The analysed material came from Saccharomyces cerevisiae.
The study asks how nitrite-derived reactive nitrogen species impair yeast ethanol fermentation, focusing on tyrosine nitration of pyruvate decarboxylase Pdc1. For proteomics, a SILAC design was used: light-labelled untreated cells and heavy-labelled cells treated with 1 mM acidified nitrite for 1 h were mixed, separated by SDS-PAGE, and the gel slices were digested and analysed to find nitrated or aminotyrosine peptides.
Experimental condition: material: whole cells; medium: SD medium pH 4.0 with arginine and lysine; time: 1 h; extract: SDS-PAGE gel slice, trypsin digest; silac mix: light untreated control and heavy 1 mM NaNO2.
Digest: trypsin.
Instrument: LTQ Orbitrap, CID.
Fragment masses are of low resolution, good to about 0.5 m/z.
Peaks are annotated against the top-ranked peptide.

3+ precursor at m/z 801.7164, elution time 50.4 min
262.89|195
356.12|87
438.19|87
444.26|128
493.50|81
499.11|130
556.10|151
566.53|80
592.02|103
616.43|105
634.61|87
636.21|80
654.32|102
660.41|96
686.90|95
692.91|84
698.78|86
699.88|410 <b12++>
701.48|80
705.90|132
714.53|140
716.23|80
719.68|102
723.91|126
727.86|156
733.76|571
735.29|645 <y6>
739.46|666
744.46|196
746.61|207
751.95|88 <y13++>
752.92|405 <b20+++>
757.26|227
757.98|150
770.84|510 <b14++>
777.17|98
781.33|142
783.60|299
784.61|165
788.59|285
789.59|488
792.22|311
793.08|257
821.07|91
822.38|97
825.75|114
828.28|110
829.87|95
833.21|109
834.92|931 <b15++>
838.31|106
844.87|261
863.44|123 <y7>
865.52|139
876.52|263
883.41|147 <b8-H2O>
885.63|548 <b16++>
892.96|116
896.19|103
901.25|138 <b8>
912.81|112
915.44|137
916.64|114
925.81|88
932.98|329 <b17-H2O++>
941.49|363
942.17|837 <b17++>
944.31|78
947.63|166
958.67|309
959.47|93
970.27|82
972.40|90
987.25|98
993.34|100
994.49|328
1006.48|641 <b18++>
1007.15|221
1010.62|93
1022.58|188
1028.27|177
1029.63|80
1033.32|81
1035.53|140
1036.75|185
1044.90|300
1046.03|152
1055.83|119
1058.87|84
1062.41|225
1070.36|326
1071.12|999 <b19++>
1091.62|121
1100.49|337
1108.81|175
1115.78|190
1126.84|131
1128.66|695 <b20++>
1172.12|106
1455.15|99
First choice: ISEN(deam)GQRDLDRIAAQTLEEDE (about even) or ISENGQ(deam)RDLDRIAAQTLEEDE (less likely)
Neutral mass: 2402.127 Da